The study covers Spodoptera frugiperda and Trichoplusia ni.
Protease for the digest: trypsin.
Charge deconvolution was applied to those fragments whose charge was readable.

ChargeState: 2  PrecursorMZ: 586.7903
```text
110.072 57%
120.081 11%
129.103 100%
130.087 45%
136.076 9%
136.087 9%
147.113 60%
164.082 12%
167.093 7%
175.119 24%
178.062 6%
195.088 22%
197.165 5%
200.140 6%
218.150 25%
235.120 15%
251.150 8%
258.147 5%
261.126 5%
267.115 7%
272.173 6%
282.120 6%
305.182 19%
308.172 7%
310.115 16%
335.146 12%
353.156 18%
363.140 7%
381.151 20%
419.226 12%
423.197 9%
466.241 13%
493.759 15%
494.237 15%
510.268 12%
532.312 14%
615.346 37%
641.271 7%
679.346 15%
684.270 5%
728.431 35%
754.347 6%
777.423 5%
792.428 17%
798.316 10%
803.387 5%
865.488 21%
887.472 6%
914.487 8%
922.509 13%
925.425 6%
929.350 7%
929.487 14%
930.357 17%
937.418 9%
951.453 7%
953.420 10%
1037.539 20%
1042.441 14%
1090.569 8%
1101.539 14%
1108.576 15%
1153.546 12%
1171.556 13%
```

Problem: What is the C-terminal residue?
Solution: Lysine, symbol K.

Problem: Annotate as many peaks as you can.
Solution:
| m/z | ion |
|---|---|
| 110.072 | imm. H |
| 129.103 | y1-H2O |
| 130.087 | y1-NH3 |
| 147.113 | y1 |
| 200.140 | y2-H2O |
| 218.150 | y2 |
| 258.147 | y5-NH3(2+) |
| 305.182 | y3 |
| 308.172 | int GHL |
| 310.115 | int N[Deamidated]GH |
| 353.156 | a4 |
| 363.140 | b4-H2O |
| 381.151 | b4 |
| 419.226 | y4 |
| 423.197 | int N[Deamidated]GHL |
| 466.241 | a5 |
| 493.759 | y9(2+) |
| 494.237 | b5 |
| 532.312 | y5 |
| 615.346 | y6-CH4SO |
| 641.271 | b6 |
| 679.346 | y6 |
| 728.431 | y7-CH4SO |
| 792.428 | y7 |
| 865.488 | y8-CH4SO |
| 922.509 | y9-CH4SO |
| 929.487 | y8 |
| 937.418 | b9-H2O |
| 1037.539 | y10-CH4SO |
| 1101.539 | y10 |

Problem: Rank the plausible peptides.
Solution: AN[Deamidated]GHLM[Oxidation]LNSAK [0.99]

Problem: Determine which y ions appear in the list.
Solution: y1, y2, y3, y4, y5, y6, y7, y8, y9 and y10.

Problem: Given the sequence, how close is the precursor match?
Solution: From the calculated m/z, 586.7901, an error of +0.4 ppm follows.